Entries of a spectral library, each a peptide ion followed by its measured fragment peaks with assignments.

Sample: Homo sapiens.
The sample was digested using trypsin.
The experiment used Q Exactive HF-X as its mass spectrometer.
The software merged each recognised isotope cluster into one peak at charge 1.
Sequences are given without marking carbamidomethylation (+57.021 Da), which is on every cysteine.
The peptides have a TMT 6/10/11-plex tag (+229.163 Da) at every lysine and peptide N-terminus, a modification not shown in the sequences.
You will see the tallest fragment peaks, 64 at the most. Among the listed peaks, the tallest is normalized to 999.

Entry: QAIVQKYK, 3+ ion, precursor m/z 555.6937
```
(101.07 34) (Imm-Q)
(102.06 62)
(110.07 195)
(116.07 32)
(120.08 91)
(136.08 80) (Imm-Y)
(156.12 35)
(158.09 76)
(158.14 34)
(173.15 70)
(175.12 336)
(176.16 47)
(186.15 67)
(188.16 66)
(214.31 58)
(230.17 999) (intact tag)
(248.18 45)
(257.16 70)
(313.24 36)
(330.23 103) (a1)
(344.15 44)
(358.23 220) (b1)
(365.24 42)
(373.26 65)
(376.28 237) (y1)
(393.23 97)
(401.27 39) (a2)
(429.27 231) (b2)
(492.30 32)
(502.30 65)
(503.30 135)
(539.34 147) (y2)
(542.35 135) (b3)
(607.33 49)
(608.33 151)
(641.42 102) (b4)
(736.37 37)
(737.38 113)
(738.38 150)
(741.48 56) (a5)
(769.48 49) (b5)
(836.45 44)
(837.45 86)
(852.52 34)
(896.60 58) (y3)
(952.50 56)
(953.50 151)
(955.51 154)
(966.60 54)
(969.61 79)
(1024.66 106) (y4)
(1110.63 703)
(1123.73 157) (y5)
(1126.74 74) (b6)
(1152.73 72)
(1236.81 63) (y6)
(1307.85 162) (y7)
(1350.82 166)
(1354.84 53)
(1356.83 126)
(1435.91 85)
(1491.93 91)
(1506.94 293)
(1509.95 835)
```
Estimated confidence: 99%

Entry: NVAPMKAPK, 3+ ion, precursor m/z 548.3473
```
(102.06 23)
(110.07 76)
(136.08 36)
(158.14 24)
(173.15 34)
(175.12 88)
(175.16 22)
(176.16 40)
(183.11 24)
(186.15 27)
(188.16 40)
(201.12 36)
(226.12 22)
(230.17 554) (intact tag)
(248.18 30)
(272.17 37)
(285.21 20)
(301.24 51)
(313.21 33)
(329.24 62)
(344.21 81) (b1)
(352.20 29)
(369.23 41)
(372.28 24)
(376.28 114) (y1)
(400.28 61)
(415.29 40) (a2)
(443.28 68) (b2)
(445.78 31)
(473.33 120) (y2)
(477.32 37)
(499.35 41)
(514.32 65) (b3)
(541.32 26)
(544.37 32) (y3)
(570.38 31)
(586.36 28) (int PMK)
(594.34 76)
(671.43 20)
(720.45 21)
(803.49 24)
(807.33 27)
(816.53 49)
(874.53 40)
(875.53 107)
(877.54 107)
(962.58 74)
(973.59 35)
(973.66 67)
(1032.66 999)
(1074.71 23)
(1096.64 178)
(1100.67 29)
(1130.72 94)
(1145.75 24)
(1201.76 42)
(1315.86 37)
(1329.80 23)
(1486.89 39)
(1486.95 50)
(1488.90 102)
(1579.98 25)
(1643.02 122) (parent)
(1644.09 56)
```
Estimated confidence: 99%